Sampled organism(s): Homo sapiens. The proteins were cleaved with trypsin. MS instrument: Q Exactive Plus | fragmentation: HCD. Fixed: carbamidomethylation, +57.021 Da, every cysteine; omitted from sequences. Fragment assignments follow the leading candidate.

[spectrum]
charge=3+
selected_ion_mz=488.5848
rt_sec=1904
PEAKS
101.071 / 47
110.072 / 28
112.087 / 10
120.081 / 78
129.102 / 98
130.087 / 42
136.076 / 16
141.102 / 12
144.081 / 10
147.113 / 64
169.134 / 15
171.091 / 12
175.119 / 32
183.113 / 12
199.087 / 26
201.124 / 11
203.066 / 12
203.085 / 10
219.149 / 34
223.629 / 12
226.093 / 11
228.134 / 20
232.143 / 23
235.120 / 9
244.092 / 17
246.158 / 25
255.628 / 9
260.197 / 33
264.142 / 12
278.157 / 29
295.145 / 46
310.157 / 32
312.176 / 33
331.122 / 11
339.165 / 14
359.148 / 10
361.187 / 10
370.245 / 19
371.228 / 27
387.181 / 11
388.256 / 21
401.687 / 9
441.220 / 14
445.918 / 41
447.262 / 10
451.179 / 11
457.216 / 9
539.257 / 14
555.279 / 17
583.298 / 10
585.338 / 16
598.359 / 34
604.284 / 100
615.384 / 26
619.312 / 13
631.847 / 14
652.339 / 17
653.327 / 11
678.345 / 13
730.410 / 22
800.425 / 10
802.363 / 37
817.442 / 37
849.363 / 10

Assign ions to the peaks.
y1 +K (147.113), y2 +I (260.197), y3 +Q (388.256), y5 +QV (615.384), y6 +D (730.410), y7 +S (817.442), y10++ +RPV (585.338), b3 +M[Oxidation]M[Oxidation]R (451.179), b3++ (226.093), b7 (849.363), y1-H2O (129.102), y1-NH3 (130.087), y3-H2O (370.245), y3-NH3 (371.228), y5-NH3 (598.359), b3-CH4SO (387.181), b5-CH4SO (583.298), internal SDQ (331.122), Imm-Q (101.071), Imm-R-NH3 (112.087)

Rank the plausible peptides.
M[Oxidation]M[Oxidation]RPVSDQVQIK
Conf.: secure
Other candidates: none

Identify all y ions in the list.
y1, y2, y3, y5, y6, y7 and y10.